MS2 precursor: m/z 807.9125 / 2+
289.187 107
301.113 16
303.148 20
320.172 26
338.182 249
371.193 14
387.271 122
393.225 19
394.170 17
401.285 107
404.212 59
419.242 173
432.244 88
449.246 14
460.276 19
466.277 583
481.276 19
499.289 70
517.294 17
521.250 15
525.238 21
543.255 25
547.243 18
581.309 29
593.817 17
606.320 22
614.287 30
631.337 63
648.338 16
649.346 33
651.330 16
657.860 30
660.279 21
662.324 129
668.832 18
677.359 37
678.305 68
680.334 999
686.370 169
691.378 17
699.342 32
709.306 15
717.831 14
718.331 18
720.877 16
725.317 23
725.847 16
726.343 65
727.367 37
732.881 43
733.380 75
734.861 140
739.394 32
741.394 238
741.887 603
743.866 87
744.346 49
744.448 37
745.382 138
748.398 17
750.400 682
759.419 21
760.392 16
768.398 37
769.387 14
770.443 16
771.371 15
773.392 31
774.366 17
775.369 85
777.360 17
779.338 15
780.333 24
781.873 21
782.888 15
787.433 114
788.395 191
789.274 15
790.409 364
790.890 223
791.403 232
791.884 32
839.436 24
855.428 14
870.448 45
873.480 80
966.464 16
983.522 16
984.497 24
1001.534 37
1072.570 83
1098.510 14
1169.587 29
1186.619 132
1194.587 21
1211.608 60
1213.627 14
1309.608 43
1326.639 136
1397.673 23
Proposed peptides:
1) DQGKNAQKNNIDAAK | high
Explained intensity: 42% | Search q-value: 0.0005
Assigned peaks: y3 = 289.19, y4 = 404.21, y5 = 517.29, y6 = 631.34, y7 = 745.38, y8 = 873.48, y9 = 1001.53, y10 = 1072.57, y11 = 1186.62, y11^2 = 593.82, y12^2 = 657.86, y13^2 = 686.37, y14^2 = 750.40, b3 = 301.11, b5 = 543.26, b6 = 614.29, b8 = 870.45, b9 = 984.50, b10 = 1098.51, b11 = 1211.61, b11^2 = 606.32, b12 = 1326.64, b13 = 1397.67, b13^2 = 699.34, b14^2 = 734.86, y5-H2O = 499.29, y7-H2O = 727.37, y9-H2O = 983.52, y11-NH3 = 1169.59, y12-NH3^2 = 649.35, y13-H2O^2 = 677.36, y14-H2O^2 = 741.39, y14-NH3^2 = 741.89, b5-H2O = 525.24, b7-NH3 = 725.32, b9-H2O = 966.46, b11-NH3 = 1194.59, b12-NH3 = 1309.61, b14-H2O^2 = 725.85, b14-NH3^2 = 726.34, internal IDAA = 371.19

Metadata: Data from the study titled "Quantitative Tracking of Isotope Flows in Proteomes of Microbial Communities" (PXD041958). Conditions of this sample: organism: acid mine drainage microbial community; material: biofilm; time: time point 0; setting: laboratory bioreactor, 40 °C, aerobic. Cleavage enzyme: trypsin. Data were collected with CID fragmentation on LTQ Orbitrap Velos.